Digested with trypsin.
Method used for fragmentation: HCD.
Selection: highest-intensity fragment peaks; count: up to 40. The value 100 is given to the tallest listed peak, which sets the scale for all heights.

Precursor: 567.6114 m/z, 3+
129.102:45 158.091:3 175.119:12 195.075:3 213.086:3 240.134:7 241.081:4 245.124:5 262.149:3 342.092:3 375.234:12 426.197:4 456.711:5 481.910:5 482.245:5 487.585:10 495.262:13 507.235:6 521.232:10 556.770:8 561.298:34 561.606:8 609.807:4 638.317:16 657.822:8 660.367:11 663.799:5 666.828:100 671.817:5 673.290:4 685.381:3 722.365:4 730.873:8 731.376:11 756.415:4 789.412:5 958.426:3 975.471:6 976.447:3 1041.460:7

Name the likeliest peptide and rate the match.
(pyro)-QEKGGSRGEEVGELSR
Probability correct: 99%

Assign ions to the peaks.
[(158.091, "y1-NH3"), (175.119, "y1"), (213.086, "a2"), (241.081, "b2"), (245.124, "y2-NH3"), (262.149, "y2"), (375.234, "y3"), (426.197, "b4"), (456.711, "b9 2+"), (487.585, "y14 3+"), (521.232, "b10 2+"), (561.298, "y5"), (561.606, "precursor-H2O 3+"), (609.807, "y11 2+"), (638.317, "y12 2+"), (657.822, "y13-H2O 2+"), (660.367, "y6"), (663.799, "b13 2+"), (666.828, "y13 2+"), (722.365, "y14-NH3 2+"), (730.873, "y14 2+"), (731.376, "y14 2+ isotope"), (789.412, "y7"), (975.471, "y9"), (1041.460, "b10")]